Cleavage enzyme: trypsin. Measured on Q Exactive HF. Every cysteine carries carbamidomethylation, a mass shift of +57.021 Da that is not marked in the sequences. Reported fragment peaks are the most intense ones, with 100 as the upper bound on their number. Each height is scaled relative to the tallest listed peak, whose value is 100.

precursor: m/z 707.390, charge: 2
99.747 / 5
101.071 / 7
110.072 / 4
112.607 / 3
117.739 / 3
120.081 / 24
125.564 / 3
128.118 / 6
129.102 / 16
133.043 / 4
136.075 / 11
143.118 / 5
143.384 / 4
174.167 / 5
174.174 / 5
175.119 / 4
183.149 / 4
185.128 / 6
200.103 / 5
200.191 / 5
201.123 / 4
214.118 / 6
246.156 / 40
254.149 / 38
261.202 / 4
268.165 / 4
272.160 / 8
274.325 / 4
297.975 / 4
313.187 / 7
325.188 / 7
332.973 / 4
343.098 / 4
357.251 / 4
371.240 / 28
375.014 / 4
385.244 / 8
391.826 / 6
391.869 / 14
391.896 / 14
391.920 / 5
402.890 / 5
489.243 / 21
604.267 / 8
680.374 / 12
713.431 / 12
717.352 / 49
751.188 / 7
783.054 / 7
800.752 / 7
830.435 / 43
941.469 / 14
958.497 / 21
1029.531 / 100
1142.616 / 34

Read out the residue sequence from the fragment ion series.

The precursor has m/z 707.390 and charge 2+, which gives a neutral mass of 1412.765 Da.

In the y series, reading runs from the C-terminus and begins at water plus a proton (19.018):
y1 175.119: +156.101 = R
y2 246.156: +71.037 = A
y4 489.243: +243.087 = tentatively D + Q, or E + N, or G + W, order unknown
y5 604.267: +115.024 = D
y6 717.352: +113.085 = L/I
y7 830.435: +113.083 = L/I
y8 958.497: +128.062 = Q
y9 1029.531: +71.034 = A
y10 1142.616: +113.085 = L/I
How far from the last y ion to MH+? 271.16 = a stretch of undetermined residues

b series, read from the N-terminus, beginning at a proton (1.007):
b? 272.160: +271.153 = a stretch of undetermined residues
b? 385.244: +113.084 = L/I

Result: [271.153]LAQLLD[243.087]AR, incomplete where a mass is shown. L = Leu or Ile.

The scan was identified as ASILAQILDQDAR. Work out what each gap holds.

271.153 Da is ASI, whose residues add up to 271.153.
243.087 Da is QD, whose residues add up to 243.086.
Whole peptide: calculated 1412.762 Da, measured 1412.765.

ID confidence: firm, 99%
Annotated peaks:
* 101.071 = imm. Q
* 175.119 = y1
* 185.128 = internal-LA
* 200.103 = internal-AQ
* 201.123 = internal-SI
* 246.156 = y2
* 254.149 = b3-H2O
* 272.160 = b3
* 313.187 = internal-LAQ
* 357.251 = a4
* 385.244 = b4
* 489.243 = y4
* 604.267 = y5
* 717.352 = y6
* 830.435 = y7
* 941.469 = y8-NH3
* 958.497 = y8
* 1029.531 = y9
* 1142.616 = y10